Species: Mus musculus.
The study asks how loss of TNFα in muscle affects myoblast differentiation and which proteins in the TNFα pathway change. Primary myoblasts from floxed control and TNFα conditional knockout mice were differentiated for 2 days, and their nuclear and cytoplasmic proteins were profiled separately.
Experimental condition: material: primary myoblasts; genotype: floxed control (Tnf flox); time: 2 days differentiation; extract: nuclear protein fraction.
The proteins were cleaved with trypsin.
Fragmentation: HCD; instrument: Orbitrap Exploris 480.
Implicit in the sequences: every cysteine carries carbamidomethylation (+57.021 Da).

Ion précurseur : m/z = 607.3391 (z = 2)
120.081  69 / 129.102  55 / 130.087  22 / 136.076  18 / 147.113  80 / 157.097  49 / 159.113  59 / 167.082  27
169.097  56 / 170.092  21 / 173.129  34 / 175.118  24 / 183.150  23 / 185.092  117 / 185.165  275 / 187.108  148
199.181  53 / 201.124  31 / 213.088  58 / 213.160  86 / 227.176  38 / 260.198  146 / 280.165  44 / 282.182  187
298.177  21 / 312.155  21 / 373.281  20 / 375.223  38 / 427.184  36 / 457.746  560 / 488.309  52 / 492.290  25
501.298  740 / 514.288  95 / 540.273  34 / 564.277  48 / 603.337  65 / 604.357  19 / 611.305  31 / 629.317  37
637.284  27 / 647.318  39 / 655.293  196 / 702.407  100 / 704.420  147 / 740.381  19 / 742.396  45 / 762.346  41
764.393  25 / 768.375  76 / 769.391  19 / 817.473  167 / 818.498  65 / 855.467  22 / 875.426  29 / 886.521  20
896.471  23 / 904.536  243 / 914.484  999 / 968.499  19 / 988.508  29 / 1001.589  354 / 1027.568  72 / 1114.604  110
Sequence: VSLPDVDLDLK 0.99
Elemental formula: C54H92N12O19
Error: +2.9 ppm
Intensity explained: 53%
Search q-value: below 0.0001
Taxon: Mus musculus
Peaks accounted for:
* 914.484 = y8
* 457.746 = y8++
* 655.293 = internal PDVDLD
* 282.182 = b3-H2O
* 187.108 = b2
* 260.198 = y2
* 185.092 = internal PD-CO
* 1114.604 = y10
* 702.407 = y6
* 514.288 = y9++
* 147.113 = y1
* 1027.568 = y9
* 603.337 = y5
* 159.113 = a2
* 213.088 = internal PD
* 169.097 = b2-H2O
* 129.102 = y1-H2O
* 488.309 = y4
* 280.165 = internal SLP-H2O
* 375.223 = y3
* 427.184 = internal PDVD
* 173.129 = internal SL-CO
* 201.124 = internal SL
* 896.471 = y8-H2O
* 130.087 = y1-NH3
* 298.177 = internal SLP
* 312.155 = internal PDV